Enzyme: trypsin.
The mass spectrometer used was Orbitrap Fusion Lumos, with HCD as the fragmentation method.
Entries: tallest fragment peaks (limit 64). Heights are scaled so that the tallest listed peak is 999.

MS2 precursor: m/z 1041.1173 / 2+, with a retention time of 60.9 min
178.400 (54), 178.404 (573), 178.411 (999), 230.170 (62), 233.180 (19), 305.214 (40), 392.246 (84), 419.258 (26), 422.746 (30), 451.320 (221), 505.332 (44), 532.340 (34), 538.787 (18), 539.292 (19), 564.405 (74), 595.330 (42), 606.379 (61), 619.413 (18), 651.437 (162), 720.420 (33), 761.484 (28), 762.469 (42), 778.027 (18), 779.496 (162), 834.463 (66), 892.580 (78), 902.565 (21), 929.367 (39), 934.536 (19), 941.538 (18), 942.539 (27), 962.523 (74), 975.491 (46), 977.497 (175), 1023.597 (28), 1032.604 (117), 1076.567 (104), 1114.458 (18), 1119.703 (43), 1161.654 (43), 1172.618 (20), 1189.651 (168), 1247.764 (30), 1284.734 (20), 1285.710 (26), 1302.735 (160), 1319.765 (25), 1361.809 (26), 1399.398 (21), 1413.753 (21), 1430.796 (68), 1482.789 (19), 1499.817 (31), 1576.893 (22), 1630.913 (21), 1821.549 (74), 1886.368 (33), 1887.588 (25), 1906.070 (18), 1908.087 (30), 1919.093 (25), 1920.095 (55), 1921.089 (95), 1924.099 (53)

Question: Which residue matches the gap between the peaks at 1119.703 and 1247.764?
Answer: Gap of 128.061 observed, consistent with residue mass 128.059 for glutamine (Q).

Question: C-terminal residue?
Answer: Lysine, i.e. K.

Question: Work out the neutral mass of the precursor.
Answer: It comes to 2080.220 Da, via (m/z − 1.00728) × 2.

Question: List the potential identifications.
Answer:
1. [+304.2071]-SLTNNQNLIQSLK[+304.2071] | 99%

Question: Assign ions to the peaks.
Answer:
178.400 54 none
178.404 573 none
178.411 999 none
230.170 62 none
233.180 19 none
305.214 40 intact tag
392.246 84 b1
419.258 26 none
422.746 30 none
451.320 221 y1
505.332 44 b2
532.340 34 none
538.787 18 none
539.292 19 none
564.405 74 y2
595.330 42 none
606.379 61 b3
619.413 18 none
651.437 162 y3
720.420 33 b4
761.484 28 y4-H2O
762.469 42 y4-NH3
778.027 18 none
779.496 162 y4
834.463 66 b5
892.580 78 y5
902.565 21 none
929.367 39 none
934.536 19 none
941.538 18 none
942.539 27 none
962.523 74 b6
975.491 46 none
977.497 175 none
1023.597 28 none
1032.604 117 prec-NH3 2+
1076.567 104 b7
1114.458 18 none
1119.703 43 y7
1161.654 43 a8
1172.618 20 b8-NH3
1189.651 168 b8
1247.764 30 y8
1284.734 20 b9-H2O
1285.710 26 b9-NH3
1302.735 160 b9
1319.765 25 none
1361.809 26 y9
1399.398 21 none
1413.753 21 none
1430.796 68 b10
1482.789 19 none
1499.817 31 b11-H2O
1576.893 22 y11
1630.913 21 b12
1821.549 74 none
1886.368 33 none
1887.588 25 none
1906.070 18 none
1908.087 30 none
1919.093 25 none
1920.095 55 none
1921.089 95 none
1924.099 53 none

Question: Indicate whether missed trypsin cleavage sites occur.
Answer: No, none.

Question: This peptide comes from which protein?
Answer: Nucleoprotein TPR (TPR, P12270), residues 1388 to 1400.

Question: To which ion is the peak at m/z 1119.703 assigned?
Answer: Peak m/z 1119.703 -> y7: the last 7 residues (NLIQSLK), charge 1+.